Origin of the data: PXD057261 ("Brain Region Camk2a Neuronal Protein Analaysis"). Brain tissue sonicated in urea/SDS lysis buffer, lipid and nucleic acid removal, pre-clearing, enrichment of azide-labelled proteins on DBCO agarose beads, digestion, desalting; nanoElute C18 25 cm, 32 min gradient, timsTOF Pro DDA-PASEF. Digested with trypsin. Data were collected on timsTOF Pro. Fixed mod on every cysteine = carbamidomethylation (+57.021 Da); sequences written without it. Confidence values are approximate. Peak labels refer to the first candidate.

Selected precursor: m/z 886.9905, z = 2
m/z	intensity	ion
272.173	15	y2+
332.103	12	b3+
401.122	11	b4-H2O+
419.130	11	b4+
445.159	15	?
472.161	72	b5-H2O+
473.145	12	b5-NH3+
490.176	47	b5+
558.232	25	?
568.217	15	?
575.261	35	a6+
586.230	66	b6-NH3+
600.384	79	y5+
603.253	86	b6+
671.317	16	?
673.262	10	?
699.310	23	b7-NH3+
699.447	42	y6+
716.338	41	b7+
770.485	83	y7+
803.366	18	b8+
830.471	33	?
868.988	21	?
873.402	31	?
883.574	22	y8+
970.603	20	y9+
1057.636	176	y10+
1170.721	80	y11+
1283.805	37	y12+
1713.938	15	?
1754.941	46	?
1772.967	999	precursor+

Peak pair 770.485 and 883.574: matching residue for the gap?
Here the gap is 113.089, a match for leucine or isoleucine (L/I) with its residue mass of 113.084.

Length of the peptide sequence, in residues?
The peptide has 17 residues.

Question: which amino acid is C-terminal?
Arginine, written R.

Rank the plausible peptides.
* NCGSALISSLAVSLKPR [0.99]

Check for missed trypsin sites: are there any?
Missed cleavages: none.

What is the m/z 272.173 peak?
The signal at m/z 272.173 is annotated y2+: the last 2 residues (PR), charge 1+.

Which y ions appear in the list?
y2, y5, y6, y7, y8, y9, y10, y11 and y12.